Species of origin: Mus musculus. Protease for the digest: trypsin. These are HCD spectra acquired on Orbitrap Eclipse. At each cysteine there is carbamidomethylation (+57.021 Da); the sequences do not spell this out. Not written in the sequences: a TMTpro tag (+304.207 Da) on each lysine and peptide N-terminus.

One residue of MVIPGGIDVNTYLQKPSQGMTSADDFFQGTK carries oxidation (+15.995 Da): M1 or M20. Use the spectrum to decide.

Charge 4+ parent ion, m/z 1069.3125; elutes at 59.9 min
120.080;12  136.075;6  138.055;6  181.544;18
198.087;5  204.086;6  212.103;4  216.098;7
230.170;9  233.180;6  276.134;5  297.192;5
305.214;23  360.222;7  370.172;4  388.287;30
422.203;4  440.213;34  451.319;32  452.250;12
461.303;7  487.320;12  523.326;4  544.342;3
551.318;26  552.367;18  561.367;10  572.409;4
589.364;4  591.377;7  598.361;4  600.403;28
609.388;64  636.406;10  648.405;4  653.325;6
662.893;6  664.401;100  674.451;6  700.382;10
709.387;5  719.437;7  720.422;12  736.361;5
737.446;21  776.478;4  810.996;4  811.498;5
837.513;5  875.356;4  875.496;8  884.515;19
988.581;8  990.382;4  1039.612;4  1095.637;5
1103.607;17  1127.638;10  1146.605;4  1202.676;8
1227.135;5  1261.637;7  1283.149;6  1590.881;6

When tested against b2 at 551.318, b3 at 664.401 and b8 at 1103.607, the placement at M1 holds and the placement at M20 does not. The modification is assigned to M1: M[+15.9949]VIPGGIDVNTYLQKPSQGMTSADDFFQGTK.

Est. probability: 99%
What each peak is: b3 (664.401), y3 (609.388), PGGID internal (440.213), y1 (451.319), b3-CH4SO (600.403), b2 (551.318), intact tag (305.214), y4 (737.446), y5 (884.515), y2 (552.367), b8 (1103.607), y4-NH3 (720.422), b2-CH4SO (487.320), b1 (452.250), immonium F (120.080), QK internal (561.367), a3 (636.406), b15^2 (1127.638), b7 (988.581), b6 (875.496), b9 (1202.676), y4-H2O^2 (360.222), y8 (1261.637), y3-H2O (591.377), y4-H2O (719.437), NT internal (216.098), immonium Y (136.075), LQK internal (674.451), NT-H2O internal (198.087), b6-CH4SO (811.498), FQ internal (276.134), y17^2 (1227.135), YLQK internal (837.513), y7 (1146.605), b8-CH4SO (1039.612), PGG internal (212.103), PSQG internal (370.172), a2 (523.326)